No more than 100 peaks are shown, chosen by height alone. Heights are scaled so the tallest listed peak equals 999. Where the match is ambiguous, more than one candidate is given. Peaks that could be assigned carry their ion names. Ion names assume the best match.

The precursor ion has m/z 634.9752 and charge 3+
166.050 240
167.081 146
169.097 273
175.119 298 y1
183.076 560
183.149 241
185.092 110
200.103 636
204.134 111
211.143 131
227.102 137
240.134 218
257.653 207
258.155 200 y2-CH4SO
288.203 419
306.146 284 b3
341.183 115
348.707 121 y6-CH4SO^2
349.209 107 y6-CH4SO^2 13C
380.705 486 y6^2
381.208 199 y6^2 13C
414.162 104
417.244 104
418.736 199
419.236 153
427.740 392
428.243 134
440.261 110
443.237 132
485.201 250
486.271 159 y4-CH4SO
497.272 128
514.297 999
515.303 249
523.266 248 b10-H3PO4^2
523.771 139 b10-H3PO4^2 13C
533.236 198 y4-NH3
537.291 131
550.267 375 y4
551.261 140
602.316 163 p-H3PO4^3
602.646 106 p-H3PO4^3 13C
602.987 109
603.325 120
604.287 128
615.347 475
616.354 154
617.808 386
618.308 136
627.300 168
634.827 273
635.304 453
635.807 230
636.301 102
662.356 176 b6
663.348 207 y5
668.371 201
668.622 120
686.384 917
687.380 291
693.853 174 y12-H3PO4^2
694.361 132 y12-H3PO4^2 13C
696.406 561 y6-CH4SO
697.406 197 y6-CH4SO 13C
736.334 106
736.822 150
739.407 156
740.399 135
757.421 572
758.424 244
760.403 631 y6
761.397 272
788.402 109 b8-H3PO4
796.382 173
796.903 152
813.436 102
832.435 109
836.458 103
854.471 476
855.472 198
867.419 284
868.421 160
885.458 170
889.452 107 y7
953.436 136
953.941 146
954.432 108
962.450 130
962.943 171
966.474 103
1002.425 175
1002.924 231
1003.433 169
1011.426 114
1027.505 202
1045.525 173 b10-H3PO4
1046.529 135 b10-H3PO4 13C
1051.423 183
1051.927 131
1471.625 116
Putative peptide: AAYLKDGS(ph)KEPIVEM(ox)R, 99%
Source protein: Neural cell adhesion molecule 2 (Ncam2, O35136)
Species: Mus musculus
Precursor neutral mass: 1901.904 Da
Order not shown by the fragments: A1-Y3, L4-D6, G7-K9, V13-M15

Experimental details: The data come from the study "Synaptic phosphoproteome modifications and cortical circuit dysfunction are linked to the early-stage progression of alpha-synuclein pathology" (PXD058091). Organism(s): Mus musculus. Conditions of this sample: strain: C57; material: sensorimotor cortex homogenate; treatment: monomeric alpha-synuclein (control); time: 3 months post-injection; extract: phosphopeptide enrichment (PolyMAC). The protease here was trypsin. Instrument and fragmentation method: Orbitrap Fusion Lumos, HCD.